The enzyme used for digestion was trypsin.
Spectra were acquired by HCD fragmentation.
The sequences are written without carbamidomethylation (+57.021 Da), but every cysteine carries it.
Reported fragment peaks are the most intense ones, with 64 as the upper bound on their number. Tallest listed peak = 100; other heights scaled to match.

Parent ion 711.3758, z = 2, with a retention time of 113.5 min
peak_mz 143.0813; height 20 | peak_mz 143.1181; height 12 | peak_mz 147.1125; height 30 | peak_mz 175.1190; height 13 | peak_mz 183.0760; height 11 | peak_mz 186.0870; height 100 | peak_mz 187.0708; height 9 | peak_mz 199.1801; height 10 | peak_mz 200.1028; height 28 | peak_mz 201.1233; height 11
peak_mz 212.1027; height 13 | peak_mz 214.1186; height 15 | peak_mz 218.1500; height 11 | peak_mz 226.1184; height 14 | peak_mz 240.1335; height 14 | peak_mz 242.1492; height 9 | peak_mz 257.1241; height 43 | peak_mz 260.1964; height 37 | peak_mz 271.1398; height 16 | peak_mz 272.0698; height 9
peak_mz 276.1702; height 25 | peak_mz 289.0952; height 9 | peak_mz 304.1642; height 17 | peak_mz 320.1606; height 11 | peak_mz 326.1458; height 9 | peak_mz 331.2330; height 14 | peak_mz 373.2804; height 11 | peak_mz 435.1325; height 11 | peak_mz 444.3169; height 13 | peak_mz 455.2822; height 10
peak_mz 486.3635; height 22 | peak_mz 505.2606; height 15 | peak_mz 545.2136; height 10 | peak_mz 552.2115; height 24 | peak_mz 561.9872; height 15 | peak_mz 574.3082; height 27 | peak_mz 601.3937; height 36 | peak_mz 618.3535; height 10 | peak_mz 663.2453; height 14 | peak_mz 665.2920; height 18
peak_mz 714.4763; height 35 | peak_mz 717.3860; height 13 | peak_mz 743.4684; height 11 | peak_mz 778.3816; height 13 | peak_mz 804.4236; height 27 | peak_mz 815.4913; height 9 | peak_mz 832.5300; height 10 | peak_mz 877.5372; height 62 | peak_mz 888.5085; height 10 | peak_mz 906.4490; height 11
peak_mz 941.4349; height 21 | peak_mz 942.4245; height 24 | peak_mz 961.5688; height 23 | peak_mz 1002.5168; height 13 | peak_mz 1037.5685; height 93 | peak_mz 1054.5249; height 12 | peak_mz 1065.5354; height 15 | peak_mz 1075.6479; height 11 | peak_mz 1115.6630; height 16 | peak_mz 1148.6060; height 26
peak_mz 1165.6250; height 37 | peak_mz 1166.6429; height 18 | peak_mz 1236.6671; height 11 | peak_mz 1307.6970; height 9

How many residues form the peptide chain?
It contains 12 residues.

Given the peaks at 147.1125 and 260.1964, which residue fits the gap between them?
The residue matching the gap of 113.0839 is leucine or isoleucine (L/I), residue mass 113.0841.

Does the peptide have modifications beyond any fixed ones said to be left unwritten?
Yes, the peptide has carbamylation on the N-terminus.

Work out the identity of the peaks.
147.11 y1 | 260.20 y2 | 373.28 y3 | 486.36 y4 | 601.39 y5 | 714.48 y6 | 877.54 y7 | 1037.57 y8 | 1165.63 y9 | 1236.67 y10 | 1307.70 y11 | 186.09 b2 | 257.12 b3 | 545.21 b5 | 1148.61 y9-NH3 | 574.31 y9-H2O^2 | 143.08 int. AA | 200.10 int. AQ | 271.14 int. AAQ | 289.10 int. QC | 455.28 int. IDLI | 552.21 int. CYID

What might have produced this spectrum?
[+43.0058]-AAAQCYIDLIIK - 99%

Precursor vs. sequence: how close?
Referenced to the computed m/z of 711.3765, the error is -1.0 ppm.

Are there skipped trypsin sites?
Zero.